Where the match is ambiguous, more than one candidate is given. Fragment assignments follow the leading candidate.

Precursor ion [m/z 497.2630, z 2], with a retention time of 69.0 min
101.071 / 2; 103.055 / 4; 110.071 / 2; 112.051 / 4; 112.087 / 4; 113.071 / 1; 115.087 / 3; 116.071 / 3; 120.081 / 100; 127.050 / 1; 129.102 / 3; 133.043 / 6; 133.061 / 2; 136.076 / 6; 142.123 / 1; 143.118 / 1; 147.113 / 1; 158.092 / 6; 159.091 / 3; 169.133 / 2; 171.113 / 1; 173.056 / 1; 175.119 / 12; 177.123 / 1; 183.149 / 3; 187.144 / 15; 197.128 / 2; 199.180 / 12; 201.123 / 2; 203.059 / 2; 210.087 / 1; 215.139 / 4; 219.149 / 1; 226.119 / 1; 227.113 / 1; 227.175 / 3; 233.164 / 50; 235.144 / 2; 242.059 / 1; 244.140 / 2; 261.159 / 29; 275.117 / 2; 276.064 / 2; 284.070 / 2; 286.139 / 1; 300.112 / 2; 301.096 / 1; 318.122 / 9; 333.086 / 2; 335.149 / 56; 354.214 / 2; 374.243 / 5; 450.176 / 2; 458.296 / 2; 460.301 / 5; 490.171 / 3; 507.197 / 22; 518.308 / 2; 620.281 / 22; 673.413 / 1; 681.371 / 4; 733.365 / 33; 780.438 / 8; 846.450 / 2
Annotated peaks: 175.119: y1 +R; 335.149: y2 +C[+57.0215]; 450.176: y3 +D; 507.197: y4 +G; 620.281: y5 +I; 733.365: y6 +L; 846.450: y7 +L; 261.159: b2 +FL; 374.243: b3 +L; 158.092: y1-NH3; 318.122: y2-NH3; 490.171: y4-NH3; 233.164: a2; 143.118: internal-IG-CO; 171.113: internal-IG; 173.056: internal-GD; 199.180: internal-LL-CO; 227.175: internal-LL; 276.064: internal-DC[+57.0215]; 286.139: internal-IGD; 333.086: internal-GDC[+57.0215]; 112.087: R-NH3 immonium; 120.081: F immonium; 133.043: C(cam) immonium
Putative IDs:
  FLLIGDC[+57.0215]R (confidence 0.99)
Calculated monoisotopic mass: 992.5113 Da | Precursor mass error: +0.1 ppm | Backbone bonds with an ion: 7 of 7 | Protein match: BMA-CLC-5 (bma-clc-5, A0A0H5S3A9) | Protein positions: 81-88 | Protein's organism: Brugia malayi | Neutral mass: 992.511 Da | Order taken from the database: none

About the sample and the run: Organism: Brugia malayi. Conditions of this sample: material: microfilariae; time: microfilariae; treatment: PNGase F deglycosylation in 18O water; extract: total tryptic peptides (no enrichment). Protein digestion was performed with trypsin. Mass spectrometer Q Exactive, fragmentation HCD.